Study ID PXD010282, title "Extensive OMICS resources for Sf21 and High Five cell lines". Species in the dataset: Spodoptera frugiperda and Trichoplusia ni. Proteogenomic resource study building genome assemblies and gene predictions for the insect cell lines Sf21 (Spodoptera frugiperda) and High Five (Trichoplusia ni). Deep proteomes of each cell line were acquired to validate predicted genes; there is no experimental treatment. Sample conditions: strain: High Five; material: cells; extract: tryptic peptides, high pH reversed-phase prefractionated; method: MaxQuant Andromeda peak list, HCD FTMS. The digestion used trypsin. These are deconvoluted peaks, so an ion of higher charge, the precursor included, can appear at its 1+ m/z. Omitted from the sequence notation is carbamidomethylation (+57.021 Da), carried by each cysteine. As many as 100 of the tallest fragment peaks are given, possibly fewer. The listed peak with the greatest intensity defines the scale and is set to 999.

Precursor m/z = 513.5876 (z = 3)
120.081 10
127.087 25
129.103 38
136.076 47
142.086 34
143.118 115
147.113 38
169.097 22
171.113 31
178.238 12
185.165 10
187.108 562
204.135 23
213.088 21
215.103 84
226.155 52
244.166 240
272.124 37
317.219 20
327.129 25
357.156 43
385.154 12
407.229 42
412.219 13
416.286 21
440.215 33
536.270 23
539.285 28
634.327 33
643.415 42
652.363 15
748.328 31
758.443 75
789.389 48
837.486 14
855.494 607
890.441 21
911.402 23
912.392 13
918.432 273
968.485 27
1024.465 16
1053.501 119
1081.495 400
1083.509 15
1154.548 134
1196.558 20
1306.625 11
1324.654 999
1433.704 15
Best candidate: DVGLADRFEEYPK [near certain, 99%]
Modified residues: none; Chemical formula: C69H103N17O23; Precursor mass error: -0.2 ppm; Share of listed intensity explained: 54%; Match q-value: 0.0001
Explained peaks: y1 at 147.113, y2 at 244.166, y3 at 407.229, y4 at 536.270, y7 at 968.485, y8 at 1083.509, y9 at 1154.548, y11 at 1324.654, b2 at 215.103, b3 at 272.124, y1-H2O at 129.103, y2-H2O at 226.155, a2 at 187.108, int. GL-CO at 143.118, int. GL at 171.113, immonium F at 120.081, immonium Y at 136.076